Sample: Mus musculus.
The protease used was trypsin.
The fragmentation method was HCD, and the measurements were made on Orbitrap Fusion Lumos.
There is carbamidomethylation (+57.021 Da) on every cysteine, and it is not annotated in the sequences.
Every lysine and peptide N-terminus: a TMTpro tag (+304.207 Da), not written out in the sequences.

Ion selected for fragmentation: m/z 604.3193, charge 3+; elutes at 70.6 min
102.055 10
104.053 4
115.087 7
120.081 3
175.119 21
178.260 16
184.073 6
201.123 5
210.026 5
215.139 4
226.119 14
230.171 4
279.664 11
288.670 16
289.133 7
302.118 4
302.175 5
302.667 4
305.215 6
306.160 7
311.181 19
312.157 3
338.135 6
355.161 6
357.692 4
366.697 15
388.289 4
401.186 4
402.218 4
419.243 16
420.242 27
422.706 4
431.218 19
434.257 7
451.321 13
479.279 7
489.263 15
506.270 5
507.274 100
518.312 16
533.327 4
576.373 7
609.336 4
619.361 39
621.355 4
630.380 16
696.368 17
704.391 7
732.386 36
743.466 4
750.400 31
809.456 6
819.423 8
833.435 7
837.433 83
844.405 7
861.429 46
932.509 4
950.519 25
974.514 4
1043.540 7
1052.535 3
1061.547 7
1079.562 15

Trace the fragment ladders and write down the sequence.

The precursor ion at m/z 604.3193 carries charge 3+, so its neutral mass is 1809.936 Da.

The y series goes from the C-terminus, and its starting value is water plus a proton (19.018):
y1 175.119: +156.101 = R
y2 306.160: +131.041 = M
y3 419.243: +113.083 = L/I
y4 518.312: +99.069 = V
y5 619.361: +101.049 = T
y6 750.400: +131.039 = M
y7 837.433: +87.033 = S
y8 950.519: +113.086 = L/I
y9 1079.562: +129.043 = E
Intact peptide (MH+) less the final y ion: 731.38 = residues not identified by this step

b ladder as read from the N-terminus, with a proton (1.007) as the base:
b1 420.242: +419.235 = D with the terminal +304.21
b2 507.274: +87.032 = S
b4 732.386: +225.112 = a gap that may be P + Q (this step gives no order)
b5 861.429: +129.043 = E
b6 974.514: +113.085 = L/I
b7 1061.547: +87.033 = S

These steps get as far as DS<gap 225.112>ELSMTVLMR, leaving the gaps open. L is written for L/I.

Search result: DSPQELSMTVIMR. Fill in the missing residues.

225.112: PQ, 225.111 by calculation
Its calculated mass is 1809.929 Da, and the precursor gives 1809.936.

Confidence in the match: 99%
Labelled peaks: b2 (507.27), y7 (837.43), b5 (861.43), y5 (619.36), b4 (732.39), y6 (750.40), b1 (420.24), y8 (950.52), y1 (175.12), y3 (419.24), y4 (518.31), y9 (1079.56), b2-18 (489.26), y6-18^2 (366.70), internal PQ (226.12), E immonium (102.06), y7-18 (819.42), y2-17 (289.13), b7 (1061.55), a2 (479.28), y2 (306.16), a4 (704.39), b7-18 (1043.54), a5 (833.44), b5-17 (844.41), whole tag (305.22), internal PQE (355.16), internal LS (201.12), M immonium (104.05), b6 (974.51), y3-17 (402.22), y8-18 (932.51)